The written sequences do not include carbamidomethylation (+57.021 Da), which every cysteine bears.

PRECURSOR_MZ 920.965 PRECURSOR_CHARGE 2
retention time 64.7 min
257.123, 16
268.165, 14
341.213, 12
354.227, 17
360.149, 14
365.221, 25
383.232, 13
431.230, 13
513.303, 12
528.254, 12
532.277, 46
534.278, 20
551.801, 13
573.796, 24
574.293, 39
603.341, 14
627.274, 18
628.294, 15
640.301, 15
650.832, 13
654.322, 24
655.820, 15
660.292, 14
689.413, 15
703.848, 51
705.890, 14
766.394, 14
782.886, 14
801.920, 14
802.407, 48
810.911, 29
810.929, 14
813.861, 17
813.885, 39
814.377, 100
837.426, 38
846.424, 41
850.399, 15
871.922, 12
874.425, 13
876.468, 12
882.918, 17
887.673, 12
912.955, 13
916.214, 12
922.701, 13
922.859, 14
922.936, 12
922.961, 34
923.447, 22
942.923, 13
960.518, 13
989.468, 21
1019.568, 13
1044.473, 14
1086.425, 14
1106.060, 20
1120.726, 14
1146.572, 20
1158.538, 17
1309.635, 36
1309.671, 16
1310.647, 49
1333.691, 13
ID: RPVLETTYGEYPLTAM (0.65)
Precursor neutral mass: 1839.915 Da
Peak annotations:
y5: 532.277
b10++: 573.796
b12++: 703.848
b14-H2O++: 801.920
b14-NH3++: 802.407
b14++: 810.911
b15-H2O++: 837.426
b15++: 846.424
b8: 960.518
y9: 1044.473
b10: 1146.572
b11: 1309.635
b11 isotope: 1310.647

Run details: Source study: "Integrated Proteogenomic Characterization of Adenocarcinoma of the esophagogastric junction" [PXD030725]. The sample analysed here came from Homo sapiens. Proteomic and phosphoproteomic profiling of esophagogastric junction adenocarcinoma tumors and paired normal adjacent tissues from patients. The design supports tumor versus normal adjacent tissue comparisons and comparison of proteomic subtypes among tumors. Sample details: material: esophagogastric junction tissue. The enzyme used for digestion was trypsin. The mass spectrometer was autoflex.